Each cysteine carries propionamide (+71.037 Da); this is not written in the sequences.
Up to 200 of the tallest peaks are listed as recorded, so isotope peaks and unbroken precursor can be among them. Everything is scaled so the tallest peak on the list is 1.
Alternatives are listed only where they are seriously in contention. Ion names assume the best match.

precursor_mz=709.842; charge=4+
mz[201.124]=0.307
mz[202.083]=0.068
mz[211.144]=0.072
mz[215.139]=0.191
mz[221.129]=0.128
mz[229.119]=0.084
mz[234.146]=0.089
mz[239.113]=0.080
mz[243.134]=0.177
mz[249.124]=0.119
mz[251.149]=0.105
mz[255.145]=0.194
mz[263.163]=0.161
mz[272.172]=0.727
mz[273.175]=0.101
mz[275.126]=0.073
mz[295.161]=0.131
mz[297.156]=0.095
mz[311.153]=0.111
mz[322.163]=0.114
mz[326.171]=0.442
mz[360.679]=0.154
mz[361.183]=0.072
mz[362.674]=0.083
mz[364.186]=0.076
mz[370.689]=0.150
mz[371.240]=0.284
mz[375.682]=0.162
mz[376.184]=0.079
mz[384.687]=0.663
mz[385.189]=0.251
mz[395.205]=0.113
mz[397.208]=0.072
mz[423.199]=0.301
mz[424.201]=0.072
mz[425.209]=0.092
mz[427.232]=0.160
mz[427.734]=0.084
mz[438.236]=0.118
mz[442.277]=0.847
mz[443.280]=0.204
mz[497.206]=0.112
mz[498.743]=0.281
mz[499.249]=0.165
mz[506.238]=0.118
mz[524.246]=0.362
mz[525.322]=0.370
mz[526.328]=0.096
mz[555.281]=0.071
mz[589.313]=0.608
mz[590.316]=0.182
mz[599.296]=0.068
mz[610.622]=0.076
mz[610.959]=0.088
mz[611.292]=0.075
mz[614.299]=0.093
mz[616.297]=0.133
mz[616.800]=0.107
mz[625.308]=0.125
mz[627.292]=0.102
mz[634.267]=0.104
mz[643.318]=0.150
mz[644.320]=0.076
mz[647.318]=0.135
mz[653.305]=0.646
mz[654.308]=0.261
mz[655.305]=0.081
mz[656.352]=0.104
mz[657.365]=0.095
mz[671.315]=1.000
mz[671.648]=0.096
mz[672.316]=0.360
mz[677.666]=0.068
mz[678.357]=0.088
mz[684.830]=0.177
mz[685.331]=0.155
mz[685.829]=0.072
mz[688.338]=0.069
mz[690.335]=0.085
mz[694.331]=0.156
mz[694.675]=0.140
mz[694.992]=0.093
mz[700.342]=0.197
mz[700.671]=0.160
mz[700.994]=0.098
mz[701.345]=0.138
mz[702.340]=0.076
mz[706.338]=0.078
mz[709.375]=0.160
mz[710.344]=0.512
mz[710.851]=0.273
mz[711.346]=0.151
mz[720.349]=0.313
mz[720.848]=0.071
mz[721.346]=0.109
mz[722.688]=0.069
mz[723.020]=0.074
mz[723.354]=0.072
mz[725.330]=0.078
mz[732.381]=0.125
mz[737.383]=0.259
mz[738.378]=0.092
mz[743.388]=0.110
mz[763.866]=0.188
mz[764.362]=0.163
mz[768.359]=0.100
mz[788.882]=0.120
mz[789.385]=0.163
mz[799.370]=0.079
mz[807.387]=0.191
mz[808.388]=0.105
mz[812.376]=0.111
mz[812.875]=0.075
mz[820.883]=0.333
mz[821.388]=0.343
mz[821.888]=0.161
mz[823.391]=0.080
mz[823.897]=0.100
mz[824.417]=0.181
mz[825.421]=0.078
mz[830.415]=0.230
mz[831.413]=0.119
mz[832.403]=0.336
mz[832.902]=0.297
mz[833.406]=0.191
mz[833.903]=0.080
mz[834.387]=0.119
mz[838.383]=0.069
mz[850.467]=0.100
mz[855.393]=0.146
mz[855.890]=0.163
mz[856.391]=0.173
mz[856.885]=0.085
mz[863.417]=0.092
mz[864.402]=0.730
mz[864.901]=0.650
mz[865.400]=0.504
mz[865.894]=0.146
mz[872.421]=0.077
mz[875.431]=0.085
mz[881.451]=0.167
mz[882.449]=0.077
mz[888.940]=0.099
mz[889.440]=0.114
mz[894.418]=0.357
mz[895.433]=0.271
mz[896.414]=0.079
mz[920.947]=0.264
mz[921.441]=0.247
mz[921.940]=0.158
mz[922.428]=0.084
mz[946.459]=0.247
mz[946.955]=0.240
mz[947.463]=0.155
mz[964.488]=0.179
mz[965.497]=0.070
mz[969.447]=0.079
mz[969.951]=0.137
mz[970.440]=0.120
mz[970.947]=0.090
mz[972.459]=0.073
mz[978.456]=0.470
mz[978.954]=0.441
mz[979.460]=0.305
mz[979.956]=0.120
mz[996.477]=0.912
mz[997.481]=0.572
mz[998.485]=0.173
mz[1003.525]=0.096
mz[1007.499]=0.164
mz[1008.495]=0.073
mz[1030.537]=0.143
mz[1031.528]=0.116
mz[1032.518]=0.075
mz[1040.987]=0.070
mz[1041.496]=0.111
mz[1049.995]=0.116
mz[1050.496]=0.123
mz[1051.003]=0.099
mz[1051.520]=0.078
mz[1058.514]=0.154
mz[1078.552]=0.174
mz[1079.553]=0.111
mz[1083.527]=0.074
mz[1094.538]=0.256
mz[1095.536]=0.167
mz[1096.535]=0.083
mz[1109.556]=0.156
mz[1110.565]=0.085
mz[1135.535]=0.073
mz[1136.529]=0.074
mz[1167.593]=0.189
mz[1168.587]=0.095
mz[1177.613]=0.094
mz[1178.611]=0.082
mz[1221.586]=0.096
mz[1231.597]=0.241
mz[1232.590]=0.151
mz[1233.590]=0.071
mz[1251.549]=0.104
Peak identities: 272.172 is y2 +PR | 371.240 is y3 +V | 442.277 is y4 +A | 589.313 is y5 +M[+15.9949] | 295.161 is y5²⁺ | 720.349 is y6 +M | 360.679 is y6²⁺ | 807.387 is y7 +S | 894.418 is y8 +S | 1007.499 is y9 +L | 1094.538 is y10 +S | 1231.597 is y11 +H | 616.297 is y11²⁺ | 684.830 is y12²⁺ +H | 763.866 is y14²⁺ +SA | 820.883 is y15²⁺ +N | 864.402 is y16²⁺ +S | 920.947 is y17²⁺ +L | 614.299 is y17³⁺ | 978.456 is y18²⁺ +D | 690.335 is y19³⁺ +L | 1083.527 is y20²⁺ +P | 722.688 is y20³⁺ | 423.199 is b4 | 524.246 is b5 +T | 671.315 is b6 +F | 384.687 is b7²⁺ +P | 881.451 is b8 +L | 996.477 is b9 +D | 498.743 is b9²⁺ | 1109.556 is b10 +L | 555.281 is b10²⁺ | 610.622 is b17³⁺ | 706.338 is b20³⁺ +LSS | 255.145 is y2-NH3 | 263.163 is y5-CH4SO²⁺ | 656.352 is y6-CH4SO | 743.388 is y7-CH4SO | 830.415 is y8-CH4SO | 1030.537 is y10-CH4SO | 1167.593 is y11-CH4SO | 788.882 is y15-CH4SO²⁺ | 812.376 is y15-NH3²⁺ | 832.403 is y16-CH4SO²⁺ | 855.393 is y16-H2O²⁺ | 888.940 is y17-CH4SO²⁺ | 946.459 is y18-CH4SO²⁺ | 969.447 is y18-H2O²⁺ | 969.951 is y18-NH3²⁺ | 1051.520 is y20-CH4SO²⁺ | 506.238 is b5-H2O | 653.305 is b6-H2O | 375.682 is b7-H2O²⁺ | 1049.995 is b20-H2O²⁺ | 395.205 is a4 | 643.318 is a6 | 201.124 is LS internal | 202.083 is SN internal | 211.144 is PL internal | 221.129 is TF-CO internal | 229.119 is DI internal | 239.113 is HT internal | 249.124 is TF internal | 251.149 is IH internal | 275.126 is HH internal | 326.171 is PLD internal | 273.175 is y2 M+1 | 361.183 is y6²⁺ M+1 | 376.184 is b7-H2O²⁺ M+1 | 385.189 is b7²⁺ M+1 | 424.201 is b4 M+1 | 443.280 is y4 M+1 | 499.249 is b9²⁺ M+1 | 590.316 is y5 M+1 | 610.959 is b17³⁺ M+1 | 611.292 is b17³⁺ M+2 | 616.800 is y11²⁺ M+1 | 644.320 is a6 M+1 | 654.308 is b6-H2O M+1 | 655.305 is b6-H2O M+2 | 672.316 is b6 M+1 | 685.331 is y12²⁺ M+1 | 685.829 is y12²⁺ M+2 | 723.020 is y20³⁺ M+1 | 723.354 is y20³⁺ M+2 | 764.362 is y14²⁺ M+1 | 789.385 is y15-CH4SO²⁺ M+1 | 808.388 is y7 M+1 | 812.875 is y15-NH3²⁺ M+1 | 821.388 is y15²⁺ M+1 | 821.888 is y15²⁺ M+2 | 831.413 is y8-CH4SO M+1 | 832.902 is y16-CH4SO²⁺ M+1 | 833.406 is y16-CH4SO²⁺ M+2 | 833.903 is y16-CH4SO²⁺ M+3 | 855.890 is y16-H2O²⁺ M+1 | 856.391 is y16-H2O²⁺ M+2 | 856.885 is y16-H2O²⁺ M+3 | 864.901 is y16²⁺ M+1 | 865.400 is y16²⁺ M+2 | 865.894 is y16²⁺ M+3 | 882.449 is b8 M+1 | 889.440 is y17-CH4SO²⁺ M+1 | 921.441 is y17²⁺ M+1 | 921.940 is y17²⁺ M+2 | 946.955 is y18-CH4SO²⁺ M+1 | 947.463 is y18-CH4SO²⁺ M+2 | 978.954 is y18²⁺ M+1 | 979.460 is y18²⁺ M+2 | 979.956 is y18²⁺ M+3 | 997.481 is b9 M+1 | 998.485 is b9 M+2 | 1008.495 is y9 M+1 | 1050.496 is b20-H2O²⁺ M+1 | 1051.003 is b20-H2O²⁺ M+2 | 1095.536 is y10 M+1 | 1096.535 is y10 M+2 | 1110.565 is b10 M+1 | 1168.587 is y11-CH4SO M+1
Suggested sequence: GDIHTFPLDLSNSAHHSLSSMM[+15.9949]AVPR
Probability: 0.98
PTMs: oxidation on M22
Formula: C121H190N36O39S2
Theoretical neutral mass: 2835.3432 Da
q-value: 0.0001

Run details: Proteolysis: trypsin. Fragmentation was carried out by HCD, with Orbitrap Exploris 240 as the instrument.